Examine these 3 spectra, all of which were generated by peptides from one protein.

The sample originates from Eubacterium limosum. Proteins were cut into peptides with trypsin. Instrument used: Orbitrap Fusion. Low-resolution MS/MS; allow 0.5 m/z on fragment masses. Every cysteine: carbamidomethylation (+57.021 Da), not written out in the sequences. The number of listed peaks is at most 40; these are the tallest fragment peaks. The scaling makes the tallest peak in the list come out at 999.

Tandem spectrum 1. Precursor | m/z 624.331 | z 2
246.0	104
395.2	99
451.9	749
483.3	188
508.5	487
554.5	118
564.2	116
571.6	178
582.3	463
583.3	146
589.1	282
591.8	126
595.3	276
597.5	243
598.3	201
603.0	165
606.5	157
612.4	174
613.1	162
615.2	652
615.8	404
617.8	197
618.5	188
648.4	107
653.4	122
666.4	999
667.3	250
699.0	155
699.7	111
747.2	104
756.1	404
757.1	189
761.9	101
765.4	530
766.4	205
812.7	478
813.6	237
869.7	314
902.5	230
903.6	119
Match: MTIHVASLYGR, confident
Annotated peaks: y3 (395.2), y8(2+) (451.9), b4 (483.3), y9(2+) (508.5), b5-18 (564.2), b5 (582.3), b5 isotope (583.3), y5 (595.3), precursor-18(2+) (615.2), y6-18 (648.4), b6 (653.4), y6 (666.4), y6 isotope (667.3), y7 (765.4), y7 isotope (766.4), y8 (902.5), y8 isotope (903.6)

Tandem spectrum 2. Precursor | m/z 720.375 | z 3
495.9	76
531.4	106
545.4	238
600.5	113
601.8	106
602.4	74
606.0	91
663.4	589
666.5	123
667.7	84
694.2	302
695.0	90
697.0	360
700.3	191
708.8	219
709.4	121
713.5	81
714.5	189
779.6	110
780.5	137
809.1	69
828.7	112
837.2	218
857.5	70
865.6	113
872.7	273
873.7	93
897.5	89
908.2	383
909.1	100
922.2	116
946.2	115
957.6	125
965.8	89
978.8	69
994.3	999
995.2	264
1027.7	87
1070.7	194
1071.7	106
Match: ATGDAADNHHVLEDIGILLGK, confident
Annotated peaks: b10(2+) (495.9), b11(2+) (545.4), y6 (600.5), b12(2+) (601.8), y17(3+) (606.0), y19(3+) (663.4), b13(2+) (666.5), y20(3+) (697.0), y7 (713.5), y14(2+) (779.6), b15(2+) (780.5), b16(2+) (809.1), y8 (828.7), y15(2+) (837.2), b17(2+) (865.6), y16(2+) (872.7), y17(2+) (908.2), b18(2+) (922.2), y9 (957.6), y18(2+) (965.8), b19(2+) (978.8), y19(2+) (994.3), y10 (1070.7), y10 isotope (1071.7)

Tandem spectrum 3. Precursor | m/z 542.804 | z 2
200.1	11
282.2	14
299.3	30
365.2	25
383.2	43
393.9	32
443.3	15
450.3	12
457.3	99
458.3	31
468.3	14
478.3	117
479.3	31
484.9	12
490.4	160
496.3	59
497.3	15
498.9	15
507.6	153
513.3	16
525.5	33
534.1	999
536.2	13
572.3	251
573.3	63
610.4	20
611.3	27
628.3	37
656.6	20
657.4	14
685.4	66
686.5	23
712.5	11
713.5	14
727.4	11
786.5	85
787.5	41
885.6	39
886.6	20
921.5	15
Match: QAVTIDPNVK, confident
Annotated peaks: b3 (299.3), b4-17 (383.2), y7(2+) (393.9), y4 (457.3), y4 isotope (458.3), b5-17 (496.3), b5-17 isotope (497.3), precursor-18(2+) (534.1), y5 (572.3), y5 isotope (573.3), b6-17 (611.3), b6 (628.3), y6 (685.4), y6 isotope (686.5), y7 (786.5), y7 isotope (787.5), y8 (885.6), y8 isotope (886.6)

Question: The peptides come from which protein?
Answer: Imidazoleglycerol-phosphate dehydratase (hisB, A0ABT5USD6).

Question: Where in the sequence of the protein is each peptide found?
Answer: ATGDAADNHHVLEDIGILLGK (56-76), MTIHVASLYGR (147-157), QAVTIDPNVK (176-185).

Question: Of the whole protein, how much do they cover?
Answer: Residues covered: 42; residues in the protein: 195; coverage: 22%.